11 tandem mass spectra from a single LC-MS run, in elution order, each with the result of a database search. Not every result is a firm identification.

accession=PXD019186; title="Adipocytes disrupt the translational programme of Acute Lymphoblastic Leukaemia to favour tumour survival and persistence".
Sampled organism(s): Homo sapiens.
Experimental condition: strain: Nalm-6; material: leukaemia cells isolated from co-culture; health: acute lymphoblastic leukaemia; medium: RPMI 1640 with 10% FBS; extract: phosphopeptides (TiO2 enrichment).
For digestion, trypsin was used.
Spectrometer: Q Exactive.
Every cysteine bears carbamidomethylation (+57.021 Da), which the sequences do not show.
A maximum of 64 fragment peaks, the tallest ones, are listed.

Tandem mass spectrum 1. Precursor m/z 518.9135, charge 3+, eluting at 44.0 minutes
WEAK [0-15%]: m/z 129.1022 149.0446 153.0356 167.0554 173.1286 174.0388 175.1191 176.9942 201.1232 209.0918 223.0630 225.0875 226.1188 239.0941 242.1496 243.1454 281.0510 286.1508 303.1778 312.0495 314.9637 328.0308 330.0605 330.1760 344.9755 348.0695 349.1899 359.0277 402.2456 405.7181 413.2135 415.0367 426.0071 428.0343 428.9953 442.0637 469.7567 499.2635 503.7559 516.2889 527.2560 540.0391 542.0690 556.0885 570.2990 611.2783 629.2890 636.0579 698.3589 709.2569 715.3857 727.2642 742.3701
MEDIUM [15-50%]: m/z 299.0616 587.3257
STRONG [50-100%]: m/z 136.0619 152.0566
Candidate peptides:
- NKST(ph)ESLQANVQR (0.75)
- NKSTES(ph)LQANVQR (0.15)
- NKS(ph)TESLQANVQR (0.05)
The site of the modification is ambiguous.
Fragment annotation, assuming the first: 587.3257 (y5), 715.3857 (y6), 516.2889 (y4), 698.3589 (y6-NH3), 175.1191 (y1), 629.2890 (b6-H3PO4), 402.2456 (y3), 303.1778 (y2), 243.1454 (b2), 727.2642 (b6), 286.1508 (y2-NH3), 742.3701 (b7-H3PO4), 499.2635 (y4-NH3), 709.2569 (b6-H2O), 226.1188 (b2-NH3), 570.2990 (y5-NH3), 330.1760 (b3), 413.2135 (b4-H3PO4)

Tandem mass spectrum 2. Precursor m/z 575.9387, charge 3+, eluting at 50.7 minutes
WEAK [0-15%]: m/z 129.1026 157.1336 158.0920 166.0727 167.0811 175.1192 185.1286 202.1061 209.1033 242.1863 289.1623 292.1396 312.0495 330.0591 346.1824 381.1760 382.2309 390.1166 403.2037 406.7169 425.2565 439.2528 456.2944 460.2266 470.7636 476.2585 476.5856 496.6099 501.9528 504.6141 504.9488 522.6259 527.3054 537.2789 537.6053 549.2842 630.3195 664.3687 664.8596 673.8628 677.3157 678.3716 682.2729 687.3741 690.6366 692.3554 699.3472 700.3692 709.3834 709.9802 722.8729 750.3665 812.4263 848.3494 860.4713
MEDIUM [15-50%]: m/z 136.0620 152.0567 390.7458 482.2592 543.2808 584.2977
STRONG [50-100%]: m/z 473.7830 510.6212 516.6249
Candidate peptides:
- LACRT(ph)PS(ph)PARPALR (0.90)
Mods: phosphorylation on T5 and phosphorylation on S7
Calculated monoisotopic mass: 1724.7947 Da
Fragment annotation: 473.7830 (y9-H3PO4++), 390.7458 (y7++), 543.2808 (parent-H3PO4+++), 584.2977 (b5-H3PO4), 175.1192 (y1), 456.2944 (y4), 682.2729 (b5), 848.3494 (b7-H3PO4), 158.0920 (y1-NH3), 157.1336 (a2), 425.2565 (y8-H3PO4++), 382.2309 (y7-NH3++), 185.1286 (b2)

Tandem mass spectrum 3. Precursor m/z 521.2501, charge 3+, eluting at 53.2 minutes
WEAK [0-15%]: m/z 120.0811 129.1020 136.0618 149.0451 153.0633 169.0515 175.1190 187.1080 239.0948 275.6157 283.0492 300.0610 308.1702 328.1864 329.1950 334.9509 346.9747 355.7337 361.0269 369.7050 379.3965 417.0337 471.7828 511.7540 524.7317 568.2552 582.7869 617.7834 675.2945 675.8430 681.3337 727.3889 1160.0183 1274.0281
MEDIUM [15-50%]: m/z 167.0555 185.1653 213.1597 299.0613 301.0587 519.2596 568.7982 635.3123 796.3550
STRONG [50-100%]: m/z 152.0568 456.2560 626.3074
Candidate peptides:
- LVDVSPDRGS(ph)PPSR (0.98)
Mods: phosphorylation on S10
Calculated monoisotopic mass: 1560.7297 Da
Fragment annotation: 626.3074 (y12-H3PO4++), 456.2560 (y4), 185.1653 (a2), 568.7982 (y11-H3PO4++), 519.2596 (y10-H3PO4++), 213.1597 (b2), 675.2945 (y12++), 175.1190 (y1), 675.8430 (y13-H3PO4++), 187.1080 (int(VS)), 617.7834 (y11++), 328.1864 (b3), 369.7050 (y7-H3PO4++), 524.7317 (y9++)

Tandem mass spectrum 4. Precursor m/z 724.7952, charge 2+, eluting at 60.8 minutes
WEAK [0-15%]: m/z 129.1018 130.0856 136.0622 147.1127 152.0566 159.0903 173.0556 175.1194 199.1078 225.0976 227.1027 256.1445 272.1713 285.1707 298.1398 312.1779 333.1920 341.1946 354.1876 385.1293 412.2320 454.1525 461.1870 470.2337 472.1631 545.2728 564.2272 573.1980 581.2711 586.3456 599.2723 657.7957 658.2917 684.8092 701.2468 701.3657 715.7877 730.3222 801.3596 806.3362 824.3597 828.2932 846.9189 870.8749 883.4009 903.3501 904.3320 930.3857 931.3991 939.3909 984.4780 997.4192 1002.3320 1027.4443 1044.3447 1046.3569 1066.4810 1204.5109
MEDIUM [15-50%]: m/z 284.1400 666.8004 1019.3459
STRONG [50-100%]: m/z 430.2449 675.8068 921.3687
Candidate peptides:
- RQS(ph)SSYDDPWK (0.85)
- RQSS(ph)SYDDPWK (0.05)
- RQSSS(ph)YDDPWK (0.05)
The site of the modification is ambiguous.
Mods: phosphorylation on S3
Calculated monoisotopic mass: 1447.5769 Da
Fragment annotation, assuming the first: 675.8068 (parent-H3PO4++), 430.2449 (y3), 921.3687 (b8-H3PO4), 1019.3459 (b8), 284.1400 (int(PW)), 806.3362 (b7-H3PO4), 333.1920 (y2), 256.1445 (int(PW-CO)), 545.2728 (y4), 129.1018 (y1-H2O), 354.1876 (b3-H3PO4), 147.1127 (y1), 159.0903 (W immonium), 1204.5109 (b10-H3PO4), 130.0856 (y1-NH3), 412.2320 (y3-H2O), 715.7877 (parent-H2O++), 997.4192 (y8), 461.1870 (b8-H3PO4++)

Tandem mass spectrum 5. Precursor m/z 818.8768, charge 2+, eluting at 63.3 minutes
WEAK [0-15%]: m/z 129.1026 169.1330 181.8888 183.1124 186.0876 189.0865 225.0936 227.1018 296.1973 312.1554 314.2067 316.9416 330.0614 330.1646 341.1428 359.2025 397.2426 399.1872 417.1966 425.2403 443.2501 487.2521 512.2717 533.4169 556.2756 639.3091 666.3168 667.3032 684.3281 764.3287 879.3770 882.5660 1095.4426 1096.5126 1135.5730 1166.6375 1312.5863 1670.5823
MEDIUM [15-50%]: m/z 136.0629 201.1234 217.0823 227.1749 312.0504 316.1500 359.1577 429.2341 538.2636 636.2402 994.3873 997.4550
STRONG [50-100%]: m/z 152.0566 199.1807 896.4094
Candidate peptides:
- ILSEVTPDQS(ph)KPEN (0.99)
Mods: phosphorylation on S10
Calculated monoisotopic mass: 1635.7393 Da
Fragment annotation: 896.4094 (y8-H3PO4), 199.1807 (a2), 997.4550 (y9-H3PO4), 636.2402 (y5-H2O), 994.3873 (y8), 316.1500 (int(SEV)), 227.1749 (b2), 217.0823 (int(SE)), 429.2341 (int(LSEV)), 201.1234 (int(LS)), 359.1577 (y3), 1312.5863 (y12-H3PO4), 312.1554 (int(LSE-H2O)), 556.2756 (y5-H3PO4), 314.2067 (b3), 443.2501 (b4), 330.1646 (int(LSE)), 684.3281 (y6-H3PO4), 425.2403 (b4-H2O), 296.1973 (b3-H2O), 417.1966 (int(SEVT)), 1096.5126 (y10-H3PO4), 183.1124 (int(LS-H2O)), 341.1428 (y3-H2O), 1095.4426 (y9), 487.2521 (y4), 189.0865 (int(SE-CO)), 227.1018 (int(PE))

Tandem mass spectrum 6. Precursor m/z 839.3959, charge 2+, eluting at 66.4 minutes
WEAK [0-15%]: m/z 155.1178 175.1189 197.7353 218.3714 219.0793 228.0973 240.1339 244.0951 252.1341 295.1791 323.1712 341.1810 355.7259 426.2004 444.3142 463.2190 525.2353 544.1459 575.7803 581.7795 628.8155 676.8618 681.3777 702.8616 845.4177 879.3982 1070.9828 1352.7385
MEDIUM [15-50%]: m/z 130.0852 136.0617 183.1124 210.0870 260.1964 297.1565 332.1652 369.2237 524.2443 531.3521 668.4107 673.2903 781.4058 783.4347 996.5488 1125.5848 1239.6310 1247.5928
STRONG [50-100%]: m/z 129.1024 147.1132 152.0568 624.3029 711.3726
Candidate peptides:
- ASS(ph)LNENVDHSALLK (0.90)
- AS(ph)SLNENVDHSALLK (0.05)
The site of the modification is ambiguous.
Mods: phosphorylation on S3
Calculated monoisotopic mass: 1676.7771 Da
Fragment annotation, assuming the first: 711.3726 (y13-H3PO4++), 129.1024 (y1-H2O), 147.1132 (y1), 783.4347 (y7), 996.5488 (y9), 1239.6310 (y11), 668.4107 (y6), 260.1964 (y2), 1125.5848 (y10), 130.0852 (y1-NH3), 531.3521 (y5), 341.1810 (b4-H3PO4), 676.8618 (y12++), 1352.7385 (y12), 444.3142 (y4), 228.0973 (b3-H3PO4), 525.2353 (b10-H3PO4++), 244.0951 (int(NE))

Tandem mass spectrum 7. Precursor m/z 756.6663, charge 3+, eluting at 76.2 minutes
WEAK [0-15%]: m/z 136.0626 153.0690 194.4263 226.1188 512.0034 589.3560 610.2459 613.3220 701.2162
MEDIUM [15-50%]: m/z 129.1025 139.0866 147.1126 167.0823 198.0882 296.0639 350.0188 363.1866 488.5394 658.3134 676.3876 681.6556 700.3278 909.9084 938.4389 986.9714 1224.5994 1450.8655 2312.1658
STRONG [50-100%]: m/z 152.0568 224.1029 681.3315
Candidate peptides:
- AGS(ph)PGEEQAHSCSTLSLLSEK (0.90)
Mods: phosphorylation on S3
Calculated monoisotopic mass: 2266.9777 Da
Fragment annotation: 681.3315 (y12++), 938.4389 (y17++), 658.3134 (y18+++), 986.9714 (y18++), 363.1866 (y3), 129.1025 (y1-H2O), 147.1126 (y1), 198.0882 (b3-H3PO4), 676.3876 (y6), 1224.5994 (y11), 296.0639 (b3), 589.3560 (y5), 610.2459 (b7-H3PO4)

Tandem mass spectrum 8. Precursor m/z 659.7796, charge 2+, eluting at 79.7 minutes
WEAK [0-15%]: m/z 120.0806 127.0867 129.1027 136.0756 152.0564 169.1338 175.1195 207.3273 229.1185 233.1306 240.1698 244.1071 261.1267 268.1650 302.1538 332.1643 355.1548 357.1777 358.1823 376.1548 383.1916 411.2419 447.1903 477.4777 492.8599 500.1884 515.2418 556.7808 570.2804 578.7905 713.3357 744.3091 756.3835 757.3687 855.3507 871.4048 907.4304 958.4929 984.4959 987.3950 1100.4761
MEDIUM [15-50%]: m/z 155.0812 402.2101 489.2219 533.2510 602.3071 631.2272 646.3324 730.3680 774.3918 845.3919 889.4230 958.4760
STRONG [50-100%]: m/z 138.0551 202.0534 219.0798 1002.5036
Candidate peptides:
- AM(ox)LDQLMGTS(ph)R (0.75)
- AM(ox)LDQLMGT(ph)SR (0.25)
The site of the modification is ambiguous.
Fragment annotation, assuming the first: 219.0798 (b2), 1002.5036 (y9-H3PO4), 402.2101 (y4-H3PO4), 889.4230 (y8-H3PO4), 533.2510 (y5-H3PO4), 774.3918 (y7-H3PO4), 646.3324 (y6-H3PO4), 155.0812 (b2-CH4SO), 631.2272 (y5), 175.1195 (y1), 744.3091 (y6), 500.1884 (y4), 1100.4761 (y9), 383.1916 (b4-CH4SO), 447.1903 (b4), 357.1777 (int(LDQ)), 376.1548 (int(M(ox)LD)), 855.3507 (y7-NH3), 332.1643 (b3), 229.1185 (int(LD)), 987.3950 (y8), 233.1306 (int(M(ox)L-CO)), 268.1650 (b3-CH4SO), 261.1267 (int(M(ox)L)), 302.1538 (int(LMG))

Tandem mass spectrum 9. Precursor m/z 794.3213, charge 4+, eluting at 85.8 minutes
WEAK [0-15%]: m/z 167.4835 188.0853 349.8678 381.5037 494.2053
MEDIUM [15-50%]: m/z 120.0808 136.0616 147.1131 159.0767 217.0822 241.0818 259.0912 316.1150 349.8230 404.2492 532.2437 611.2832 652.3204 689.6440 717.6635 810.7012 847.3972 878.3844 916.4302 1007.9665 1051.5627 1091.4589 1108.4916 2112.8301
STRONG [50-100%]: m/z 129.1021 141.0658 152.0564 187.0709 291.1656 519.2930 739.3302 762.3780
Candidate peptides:
- ADEESDSQMS(ph)PSHSSTDDHSNWFIIGSK (0.75)
- ADEESDS(ph)QMSPSHSSTDDHSNWFIIGSK (0.05)
- ADEES(ph)DSQMSPSHSSTDDHSNWFIIGSK (0.05)
The site of the modification is ambiguous.
Fragment annotation, assuming the first: 187.0709 (b2), 291.1656 (y3), 129.1021 (y1-H2O), 404.2492 (y4), 847.3972 (y15++), 652.3204 (y11++), 1007.9665 (y18++), 159.0767 (a2), 120.0808 (F immonium), 147.1131 (y1), 316.1150 (b3), 1051.5627 (y9), 1091.4589 (y19++)

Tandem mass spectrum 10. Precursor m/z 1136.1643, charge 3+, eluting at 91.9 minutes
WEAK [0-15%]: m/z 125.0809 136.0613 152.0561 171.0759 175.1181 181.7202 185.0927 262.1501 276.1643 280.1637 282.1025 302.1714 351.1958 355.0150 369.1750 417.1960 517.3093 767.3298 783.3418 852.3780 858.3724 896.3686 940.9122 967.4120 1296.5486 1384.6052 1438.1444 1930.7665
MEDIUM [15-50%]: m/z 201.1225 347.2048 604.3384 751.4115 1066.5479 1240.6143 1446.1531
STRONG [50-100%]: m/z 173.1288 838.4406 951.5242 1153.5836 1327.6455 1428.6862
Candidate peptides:
- SLTDPSQESHTEAIS(ph)DAETSSSDISFSGIATR (0.40)
- SLTDPSQES(ph)HTEAISDAETSSSDISFSGIATR (0.20)
- SLTDPS(ph)QESHTEAISDAETSSSDISFSGIATR (0.20)
- SLTDPSQESHT(ph)EAISDAETSSSDISFSGIATR (0.20)
The site of the modification is ambiguous.
Fragment annotation, assuming the first: 838.4406 (y8), 1327.6455 (y13), 1428.6862 (y14), 951.5242 (y9), 1153.5836 (y11), 173.1288 (a2), 1240.6143 (y12), 201.1225 (b2), 1066.5479 (y10), 604.3384 (y6), 751.4115 (y7), 347.2048 (y3), 940.9122 (b18-H3PO4++), 175.1181 (y1), 517.3093 (y5), 858.3724 (b8), 417.1960 (b4), 302.1714 (b3), 185.0927 (int(PS)), 276.1643 (y2)

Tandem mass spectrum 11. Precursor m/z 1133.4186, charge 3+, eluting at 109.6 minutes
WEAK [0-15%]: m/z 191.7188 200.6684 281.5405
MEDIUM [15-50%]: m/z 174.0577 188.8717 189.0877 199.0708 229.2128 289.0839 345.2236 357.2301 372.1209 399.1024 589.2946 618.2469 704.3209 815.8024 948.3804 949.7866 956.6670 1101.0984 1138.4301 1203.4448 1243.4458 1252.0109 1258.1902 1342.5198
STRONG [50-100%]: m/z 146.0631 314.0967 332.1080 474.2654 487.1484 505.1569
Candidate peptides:
- MDTDLY(ph)DEFGNYIGPELDS(ph)DEDDDELGR (0.15)
- MDT(ph)DLYDEFGNYIGPELDS(ph)DEDDDELGR (0.15)
- MDTDLYDEFGNY(ph)IGPELDS(ph)DEDDDELGR (0.15)
- MDTDLY(ph)DEFGNY(ph)IGPELDSDEDDDELGR (0.05)
The site of the modification is ambiguous.
Fragment annotation, assuming the first: 474.2654 (y4), 332.1080 (int(DTD)), 314.0967 (int(DTD-H2O)), 948.3804 (y8), 704.3209 (y6), 589.2946 (y5), 345.2236 (y3)